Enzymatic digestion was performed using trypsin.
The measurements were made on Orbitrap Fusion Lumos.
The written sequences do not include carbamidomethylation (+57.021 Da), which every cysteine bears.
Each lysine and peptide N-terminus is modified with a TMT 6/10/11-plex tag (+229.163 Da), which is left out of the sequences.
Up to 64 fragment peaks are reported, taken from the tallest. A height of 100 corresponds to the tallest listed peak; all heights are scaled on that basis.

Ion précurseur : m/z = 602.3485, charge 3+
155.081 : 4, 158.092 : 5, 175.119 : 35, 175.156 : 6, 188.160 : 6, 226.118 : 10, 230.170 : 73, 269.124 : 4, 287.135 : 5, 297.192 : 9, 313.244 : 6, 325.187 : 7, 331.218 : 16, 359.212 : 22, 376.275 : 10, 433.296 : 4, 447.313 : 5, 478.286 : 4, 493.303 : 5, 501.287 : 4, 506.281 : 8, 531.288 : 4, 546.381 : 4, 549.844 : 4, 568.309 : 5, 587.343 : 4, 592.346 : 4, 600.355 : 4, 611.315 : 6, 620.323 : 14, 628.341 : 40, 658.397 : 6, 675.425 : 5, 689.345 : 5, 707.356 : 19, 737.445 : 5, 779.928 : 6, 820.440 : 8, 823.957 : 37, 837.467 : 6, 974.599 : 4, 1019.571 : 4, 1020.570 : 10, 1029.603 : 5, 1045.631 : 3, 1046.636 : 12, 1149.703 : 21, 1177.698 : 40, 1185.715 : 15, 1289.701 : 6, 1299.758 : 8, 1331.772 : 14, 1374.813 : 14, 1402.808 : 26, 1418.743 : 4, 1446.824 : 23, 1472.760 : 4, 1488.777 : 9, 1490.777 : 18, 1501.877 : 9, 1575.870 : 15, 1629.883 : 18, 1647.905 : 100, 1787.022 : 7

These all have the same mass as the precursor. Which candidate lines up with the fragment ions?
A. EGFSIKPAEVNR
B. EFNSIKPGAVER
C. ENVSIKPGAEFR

B: EFNSIKPGAVER.

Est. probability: 99%
Peaks accounted for: 155.081: int(PG), 158.092: y1-NH3, 175.119: y1, 226.118: int(PGA), 230.170: whole tag, 287.135: y2-NH3, 325.187: int(PGAV), 331.218: a1, 359.212: b1, 478.286: a2, 493.303: y7++, 506.281: b2, 531.288: y5, 549.844: y8++, 611.315: y6-NH3, 620.323: b3, 628.341: y6, 689.345: b4-H2O, 707.356: b4, 820.440: b5, 1149.703: a6, 1177.698: b6, 1185.715: y9, 1299.758: y10, 1331.772: b8, 1374.813: a9, 1402.808: b9, 1446.824: y11, 1501.877: b10